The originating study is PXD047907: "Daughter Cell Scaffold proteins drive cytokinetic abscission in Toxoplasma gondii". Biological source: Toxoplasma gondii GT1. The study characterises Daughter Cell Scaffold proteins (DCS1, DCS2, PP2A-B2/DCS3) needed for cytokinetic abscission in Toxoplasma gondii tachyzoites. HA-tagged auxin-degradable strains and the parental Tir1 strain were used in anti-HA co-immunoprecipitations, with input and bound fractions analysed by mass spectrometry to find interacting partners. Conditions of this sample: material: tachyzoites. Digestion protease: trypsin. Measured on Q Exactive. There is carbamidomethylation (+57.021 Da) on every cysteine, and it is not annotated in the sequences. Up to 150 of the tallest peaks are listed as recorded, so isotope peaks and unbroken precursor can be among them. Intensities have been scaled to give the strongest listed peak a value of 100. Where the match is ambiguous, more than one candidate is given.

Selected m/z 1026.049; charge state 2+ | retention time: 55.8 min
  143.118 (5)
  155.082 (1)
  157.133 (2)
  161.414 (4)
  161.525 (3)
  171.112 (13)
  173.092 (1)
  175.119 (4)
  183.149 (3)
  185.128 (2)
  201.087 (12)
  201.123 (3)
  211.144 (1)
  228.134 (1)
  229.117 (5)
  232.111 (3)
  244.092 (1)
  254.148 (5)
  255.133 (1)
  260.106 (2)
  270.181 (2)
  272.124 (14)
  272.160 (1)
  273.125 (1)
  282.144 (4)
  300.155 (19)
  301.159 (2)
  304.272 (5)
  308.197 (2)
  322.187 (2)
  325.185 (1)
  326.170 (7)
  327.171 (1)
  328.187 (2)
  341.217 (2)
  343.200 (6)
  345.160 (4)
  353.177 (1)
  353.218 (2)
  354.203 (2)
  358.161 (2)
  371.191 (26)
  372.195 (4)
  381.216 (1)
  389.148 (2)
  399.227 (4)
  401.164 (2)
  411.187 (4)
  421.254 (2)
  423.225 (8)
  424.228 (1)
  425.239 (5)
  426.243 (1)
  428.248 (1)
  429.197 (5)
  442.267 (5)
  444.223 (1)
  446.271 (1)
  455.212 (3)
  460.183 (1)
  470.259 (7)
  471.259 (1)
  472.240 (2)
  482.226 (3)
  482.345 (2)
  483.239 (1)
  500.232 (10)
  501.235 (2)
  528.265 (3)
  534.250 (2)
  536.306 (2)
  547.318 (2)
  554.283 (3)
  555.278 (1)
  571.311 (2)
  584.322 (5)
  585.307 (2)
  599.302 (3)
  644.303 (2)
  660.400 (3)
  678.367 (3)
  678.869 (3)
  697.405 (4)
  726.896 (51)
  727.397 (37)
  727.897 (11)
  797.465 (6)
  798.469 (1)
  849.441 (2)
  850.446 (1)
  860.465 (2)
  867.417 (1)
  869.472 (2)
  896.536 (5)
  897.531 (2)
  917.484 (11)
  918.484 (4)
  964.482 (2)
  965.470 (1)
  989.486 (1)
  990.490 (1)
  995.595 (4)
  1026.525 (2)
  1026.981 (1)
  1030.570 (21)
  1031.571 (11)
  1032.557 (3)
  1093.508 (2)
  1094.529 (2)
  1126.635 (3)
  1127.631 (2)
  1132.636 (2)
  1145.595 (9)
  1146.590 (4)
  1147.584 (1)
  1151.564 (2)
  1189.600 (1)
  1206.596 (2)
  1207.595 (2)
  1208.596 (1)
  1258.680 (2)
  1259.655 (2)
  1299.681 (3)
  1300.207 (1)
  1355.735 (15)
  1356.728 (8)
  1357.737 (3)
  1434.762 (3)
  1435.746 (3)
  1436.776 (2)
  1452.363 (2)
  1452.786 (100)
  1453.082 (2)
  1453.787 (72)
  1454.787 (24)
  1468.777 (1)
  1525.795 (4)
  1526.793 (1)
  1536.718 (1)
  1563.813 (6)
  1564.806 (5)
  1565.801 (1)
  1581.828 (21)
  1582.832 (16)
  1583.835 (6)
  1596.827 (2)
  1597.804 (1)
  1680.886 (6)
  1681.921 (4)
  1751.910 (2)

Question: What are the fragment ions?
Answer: [(175.119, "y1"), (322.187, "y2"), (421.254, "y3"), (584.322, "y4"), (697.405, "y5"), (860.465, "y6"), (917.484, "y7"), (1030.570, "y8"), (1145.595, "y9"), (1258.680, "y10"), (1355.735, "y11"), (678.367, "y11++"), (1452.786, "y12"), (726.896, "y12++"), (1581.828, "y13"), (1680.886, "y14"), (171.112, "b2"), (300.155, "b3"), (371.191, "b4"), (470.259, "b5"), (599.302, "b6"), (1434.762, "y12-H2O"), (1435.746, "y12-NH3"), (1563.813, "y13-H2O"), (282.144, "b3-H2O"), (353.177, "b4-H2O"), (143.118, "a2"), (272.160, "a3"), (343.200, "a4"), (442.267, "a5"), (571.311, "a6"), (173.092, "AE-CO internal"), (183.149, "PI-CO internal"), (201.087, "AE internal"), (201.123, "VE-CO internal"), (211.144, "PI internal"), (229.117, "VE internal"), (272.124, "AEA internal"), (308.197, "PPI internal"), (326.170, "VEP internal"), (423.225, "VEPP internal"), (429.197, "EAVE internal"), (536.306, "PPIDL internal"), (273.125, "AEA internal isotope"), (301.159, "b3 isotope"), (327.171, "VEP internal isotope"), (372.195, "b4 isotope"), (424.228, "VEPP internal isotope"), (471.259, "b5 isotope"), (678.869, "y11++ isotope"), (727.397, "y12++ isotope"), (727.897, "y12++ 2nd isotope"), (918.484, "y7 isotope"), (1031.571, "y8 isotope"), (1146.590, "y9 isotope"), (1147.584, "y9 2nd isotope"), (1356.728, "y11 isotope"), (1357.737, "y11 2nd isotope"), (1453.787, "y12 isotope"), (1454.787, "y12 2nd isotope"), (1564.806, "y13-H2O isotope"), (1565.801, "y13-H2O 2nd isotope"), (1582.832, "y13 isotope"), (1583.835, "y13 2nd isotope")]

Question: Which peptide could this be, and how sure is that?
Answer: VAEAVEPPIDLGYIYVFR, probability 99%